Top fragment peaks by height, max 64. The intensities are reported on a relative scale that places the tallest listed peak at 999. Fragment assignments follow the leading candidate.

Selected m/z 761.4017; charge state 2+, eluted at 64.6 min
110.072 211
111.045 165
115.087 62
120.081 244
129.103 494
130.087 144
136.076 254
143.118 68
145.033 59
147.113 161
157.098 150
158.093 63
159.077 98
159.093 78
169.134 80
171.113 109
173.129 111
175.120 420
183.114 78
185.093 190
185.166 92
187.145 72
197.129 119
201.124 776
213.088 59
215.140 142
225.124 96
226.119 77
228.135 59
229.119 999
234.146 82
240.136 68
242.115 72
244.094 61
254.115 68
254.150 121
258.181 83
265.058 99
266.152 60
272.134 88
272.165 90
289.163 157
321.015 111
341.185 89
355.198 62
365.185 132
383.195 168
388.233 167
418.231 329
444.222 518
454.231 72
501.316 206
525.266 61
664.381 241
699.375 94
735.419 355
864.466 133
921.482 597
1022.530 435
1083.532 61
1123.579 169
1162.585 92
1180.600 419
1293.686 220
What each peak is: 229.119 [b2], 201.124 [a2], 921.482 [y8], 1022.530 [y9], 175.120 [y1], 1180.600 [y11], 735.419 [y6], 136.076 [Imm-Y], 664.381 [y5], 1293.686 [y12], 501.316 [y4], 1123.579 [y10], 388.233 [y3], 289.163 [y2], 864.466 [y7], 171.113 [int. LG], 159.077 [int. GT], 1162.585 [y11-H2O], 272.134 [y2-NH3], 143.118 [int. LG-CO], 158.093 [y1-NH3]
Proposed sequence: VELGTTGEAYLVNR
Confidence in the match: 99%
Competing matches: none close
Chemical formula: C66H108N18O23; Monoisotopic mass: 1520.7835 Da; Share of listed intensity explained: 53%; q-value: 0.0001; Order taken from the database: V1-E2

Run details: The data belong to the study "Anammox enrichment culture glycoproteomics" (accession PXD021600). Species listed for the study: Candidatus Kuenenia stuttgartensis and Candidatus Brocadia sapporoensis. The sample was digested using trypsin. Tandem mass spectra were obtained on Q Exactive by means of HCD fragmentation.